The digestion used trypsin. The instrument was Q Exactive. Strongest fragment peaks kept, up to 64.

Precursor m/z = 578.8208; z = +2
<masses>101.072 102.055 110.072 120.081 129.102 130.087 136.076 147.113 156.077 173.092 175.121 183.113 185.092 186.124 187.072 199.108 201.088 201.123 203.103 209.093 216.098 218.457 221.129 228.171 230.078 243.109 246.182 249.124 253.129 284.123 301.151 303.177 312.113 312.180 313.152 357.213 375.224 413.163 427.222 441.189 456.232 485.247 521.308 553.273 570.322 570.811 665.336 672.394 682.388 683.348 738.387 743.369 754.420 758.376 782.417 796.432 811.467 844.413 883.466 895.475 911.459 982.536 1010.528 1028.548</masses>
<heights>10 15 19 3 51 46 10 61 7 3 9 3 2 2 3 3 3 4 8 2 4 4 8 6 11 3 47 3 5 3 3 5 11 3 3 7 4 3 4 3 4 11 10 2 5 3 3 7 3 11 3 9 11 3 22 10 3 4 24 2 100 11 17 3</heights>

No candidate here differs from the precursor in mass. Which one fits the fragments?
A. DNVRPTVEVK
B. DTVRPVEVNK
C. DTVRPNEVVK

A, peptide DNVRPTVEVK. b and y ions with a match: 12 for A, 3 for B and 7 for C.

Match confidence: secure
Peak annotations: 102.055 [imm(E)], 129.102 [y1-H2O], 130.087 [y1-NH3], 147.113 [y1], 183.113 [int TV-H2O], 199.108 [int PT], 201.123 [int TV], 228.171 [y2-H2O], 230.078 [b2], 246.182 [y2], 301.151 [a3], 357.213 [y3-H2O], 375.224 [y3], 427.222 [int PTVE], 456.232 [b8++], 485.247 [b4], 521.308 [y9++], 665.336 [b6-H2O], 672.394 [y6], 683.348 [b6], 754.420 [a7], 782.417 [b7], 811.467 [y7-NH3], 883.466 [a8], 911.459 [b8], 982.536 [a9], 1010.528 [b9]